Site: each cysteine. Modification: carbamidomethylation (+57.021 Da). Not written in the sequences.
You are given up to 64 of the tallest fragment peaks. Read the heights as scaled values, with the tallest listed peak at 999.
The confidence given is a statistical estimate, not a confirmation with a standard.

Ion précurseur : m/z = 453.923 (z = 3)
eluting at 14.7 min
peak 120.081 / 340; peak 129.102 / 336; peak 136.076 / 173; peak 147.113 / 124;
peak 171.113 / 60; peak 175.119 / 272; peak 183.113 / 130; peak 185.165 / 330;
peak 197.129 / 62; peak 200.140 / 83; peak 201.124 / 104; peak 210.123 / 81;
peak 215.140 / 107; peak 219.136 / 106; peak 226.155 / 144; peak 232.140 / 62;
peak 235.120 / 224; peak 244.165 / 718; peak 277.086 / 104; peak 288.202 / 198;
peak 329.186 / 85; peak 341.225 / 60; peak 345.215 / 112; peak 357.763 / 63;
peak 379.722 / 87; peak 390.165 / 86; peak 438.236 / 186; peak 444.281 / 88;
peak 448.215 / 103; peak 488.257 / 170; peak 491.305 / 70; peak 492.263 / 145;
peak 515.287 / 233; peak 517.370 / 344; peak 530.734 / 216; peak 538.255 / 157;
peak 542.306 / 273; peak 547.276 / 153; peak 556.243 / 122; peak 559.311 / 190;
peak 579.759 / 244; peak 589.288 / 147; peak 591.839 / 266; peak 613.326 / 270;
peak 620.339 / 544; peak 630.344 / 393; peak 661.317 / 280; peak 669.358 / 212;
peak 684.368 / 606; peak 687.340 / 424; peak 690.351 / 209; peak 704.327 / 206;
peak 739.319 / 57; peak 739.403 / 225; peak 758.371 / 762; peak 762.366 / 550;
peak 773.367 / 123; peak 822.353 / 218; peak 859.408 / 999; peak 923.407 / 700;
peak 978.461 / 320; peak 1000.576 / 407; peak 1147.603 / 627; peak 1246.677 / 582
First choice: IVM[Oxidation]ELKADVTPK
Match confidence: confident
Mods: oxidation on M3 | Bonds covered: 10 of 11 | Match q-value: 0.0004 | Protein: Peptidyl-prolyl cis-trans isomerase (CHLRE_13g588100v5, A8HUU9) | Position in protein: 54-65 | Neutral mass: 1358.747 Da | Residues the ladder does not order: E4-L5
Peak annotations: 147.113 y1, 244.165 y2, 345.215 y3, 444.281 y4, 559.311 y5, 630.344 y6, 379.722 y7^2, 1000.576 y9, 1147.603 y10, 1246.677 y11, 129.102 y1-18, 226.155 y2-18, 613.326 y6-17, 185.165 a2

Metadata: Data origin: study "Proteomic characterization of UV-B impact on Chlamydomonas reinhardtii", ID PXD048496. The analysed material came from Chlamydomonas reinhardtii. Digestion: trypsin. The peptides were measured on Q Exactive HF.